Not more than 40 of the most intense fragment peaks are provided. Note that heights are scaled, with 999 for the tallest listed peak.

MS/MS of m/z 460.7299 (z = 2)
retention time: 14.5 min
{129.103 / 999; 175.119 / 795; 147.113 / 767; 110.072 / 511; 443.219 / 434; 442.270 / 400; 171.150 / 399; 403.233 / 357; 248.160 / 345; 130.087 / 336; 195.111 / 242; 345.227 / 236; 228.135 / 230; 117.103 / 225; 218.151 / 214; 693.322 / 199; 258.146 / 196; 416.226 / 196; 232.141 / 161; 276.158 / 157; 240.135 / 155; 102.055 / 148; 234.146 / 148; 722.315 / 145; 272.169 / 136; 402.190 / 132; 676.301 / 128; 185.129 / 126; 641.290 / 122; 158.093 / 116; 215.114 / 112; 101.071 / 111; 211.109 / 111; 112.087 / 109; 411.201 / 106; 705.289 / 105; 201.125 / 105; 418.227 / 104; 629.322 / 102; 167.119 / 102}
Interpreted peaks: 129.103 y1-H2O, 147.113 y1, 130.087 y1-NH3, 228.135 b2, 693.322 y6, 258.146 y2-H2O, 276.158 y2, 102.055 imm(E), 402.190 y7-H2O^2+, 676.301 y6-NH3, 101.071 imm(Q), 211.109 b2-NH3, 411.201 y7^2+, 418.227 y4, 629.322 y6-CH4SO
Best candidate: VQQM[Oxidation]AAEK (confident, 99%)
Modified residues: oxidation on M4; Molecular formula: C37H65N11O14S; Intensity explained: 39%; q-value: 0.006; Protein: UDP-N-acetylglucosamine diphosphorylase (101746744, A0A089PRC4); Position in protein: 144-151; Precursor neutral mass: 919.445 Da

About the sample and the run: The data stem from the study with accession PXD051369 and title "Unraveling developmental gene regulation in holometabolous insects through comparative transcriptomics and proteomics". Taxon: Bombyx mori. Experimental condition: material: whole animal; time: pupa, day 3 post-pupation; stage: pupa. Enzyme used for proteolysis: trypsin. The fragmentation method was HCD, and the measurements were made on Orbitrap Exploris 480.